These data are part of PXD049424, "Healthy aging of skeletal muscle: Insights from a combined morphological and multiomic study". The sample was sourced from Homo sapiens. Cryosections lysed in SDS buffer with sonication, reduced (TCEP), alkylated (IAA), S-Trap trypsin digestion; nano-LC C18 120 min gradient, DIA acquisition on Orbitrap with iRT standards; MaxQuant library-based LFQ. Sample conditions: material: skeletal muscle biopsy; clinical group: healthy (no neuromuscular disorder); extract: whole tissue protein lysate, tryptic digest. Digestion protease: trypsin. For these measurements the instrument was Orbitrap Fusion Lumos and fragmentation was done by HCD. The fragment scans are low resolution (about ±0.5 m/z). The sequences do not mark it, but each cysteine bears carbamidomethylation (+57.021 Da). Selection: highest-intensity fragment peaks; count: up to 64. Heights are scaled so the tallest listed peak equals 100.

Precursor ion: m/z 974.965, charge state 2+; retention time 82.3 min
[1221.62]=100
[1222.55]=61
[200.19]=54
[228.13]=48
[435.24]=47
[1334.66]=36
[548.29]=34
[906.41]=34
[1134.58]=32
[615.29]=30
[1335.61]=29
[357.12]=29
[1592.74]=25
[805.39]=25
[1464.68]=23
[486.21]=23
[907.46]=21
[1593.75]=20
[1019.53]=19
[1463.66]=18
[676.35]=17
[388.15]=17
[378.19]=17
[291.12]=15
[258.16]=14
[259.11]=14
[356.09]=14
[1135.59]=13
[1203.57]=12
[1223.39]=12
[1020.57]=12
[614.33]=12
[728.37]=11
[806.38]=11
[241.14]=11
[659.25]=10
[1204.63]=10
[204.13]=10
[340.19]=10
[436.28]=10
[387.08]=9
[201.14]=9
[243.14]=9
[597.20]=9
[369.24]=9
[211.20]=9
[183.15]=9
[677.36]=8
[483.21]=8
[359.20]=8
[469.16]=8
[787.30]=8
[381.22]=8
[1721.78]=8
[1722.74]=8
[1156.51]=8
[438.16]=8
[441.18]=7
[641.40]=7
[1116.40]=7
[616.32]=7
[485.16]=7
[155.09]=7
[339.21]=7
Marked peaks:
1221.62  y12+
1222.55  y12+ 13C
200.19  a2+
228.13  b2+
435.24  y5+
1334.66  y13+
548.29  y6+
906.41  y9+
1134.58  y11+
615.29  b5+
1335.61  y13+ 13C
357.12  b3+
1592.74  y15+
805.39  y8+
486.21  b4+
907.46  y9+ 13C
1593.75  y15+ 13C
1019.53  y10+
1463.66  y14+
676.35  y7+
378.19  y4+
291.12  y3+
1135.59  y11+ 13C
1203.57  y12-H2O+
1020.57  y10+ 13C
728.37  b6+
806.38  y8+ 13C
1204.63  y12-H2O+ 13C
204.13  y2+
340.19  b3-NH3+
436.28  y5+ 13C
597.20  b5-H2O+
211.20  b2-NH3+
677.36  y7+ 13C
469.16  b4-NH3+
787.30  a7+ or y8-H2O+
1721.78  y16+
1722.74  y16+ 13C
616.32  b5+ 13C
339.21  b3-H2O+
Match: NLQ(deam)EEISDLTEQLGSSGK, 0.98
Formula: C80H133N21O35
Protein match: Myosin-7 (MYH7, P12883)
Protein positions: 1504-1521
Organism: Homo sapiens
Neutral mass: 1947.915 Da